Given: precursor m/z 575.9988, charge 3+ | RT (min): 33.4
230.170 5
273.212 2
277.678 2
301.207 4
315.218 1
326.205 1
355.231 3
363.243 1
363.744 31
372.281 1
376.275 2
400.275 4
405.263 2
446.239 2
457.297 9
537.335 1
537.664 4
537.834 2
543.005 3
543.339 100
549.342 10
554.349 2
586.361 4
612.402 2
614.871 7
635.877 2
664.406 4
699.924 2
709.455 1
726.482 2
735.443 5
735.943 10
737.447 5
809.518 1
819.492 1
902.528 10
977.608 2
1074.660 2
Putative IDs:
1. [+229.1629]-AVGPPPAT[+79.9663]PPRK[+229.1629], probability 0.99
Mods: a TMT 6/10/11-plex tag on the N-terminus, phosphorylation on T8 and a TMT 6/10/11-plex tag on K12
Elemental formula: C70[13C]8H131N18[15N]2O21P
Monoisotopic mass: 1724.9744 Da
Mass error: +0.1 ppm
Explained intensity: 81%
Bond coverage: 8 of 11
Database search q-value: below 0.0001
Protein match: Striated muscle-specific serine/threonine-protein kinase (Speg, Q62407)
Location: 2840-2851
Protein's organism: Mus musculus
Peak assignments:
376.275 → y1
315.218 → y3^2
726.482 → y4
363.744 → y4^2
301.207 → b1
400.275 → b2
457.297 → b3
554.349 → b4
819.492 → b7
612.402 → y3-NH3
709.455 → y4-NH3
355.231 → y4-NH3^2
809.518 → y5-H3PO4
405.263 → y5-H3PO4^2
977.608 → y7-H3PO4
1074.660 → y8-H3PO4
537.834 → y8-H3PO4^2
586.361 → y9-H3PO4^2
614.871 → y10-H3PO4^2
664.406 → y11-H3PO4^2
902.528 → b8-H3PO4
273.212 → a1
372.281 → a2
543.339 → precursor-H3PO4^3
230.170 → intact tag

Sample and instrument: Source species: Mus musculus. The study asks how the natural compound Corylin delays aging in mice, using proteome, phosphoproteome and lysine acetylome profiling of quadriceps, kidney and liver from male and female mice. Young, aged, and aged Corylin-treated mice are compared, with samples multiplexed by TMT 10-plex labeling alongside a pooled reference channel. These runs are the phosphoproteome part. Sample conditions: strain: C57BL/6J; material: quadriceps muscle; extract: TiO2 phosphopeptide enrichment (acetyl-lysine flow-through); sex: female; mixed groups: young, aged, aged + Corylin, pooled reference. enzyme=trypsin. Measurements were performed with Orbitrap Fusion Lumos as the instrument.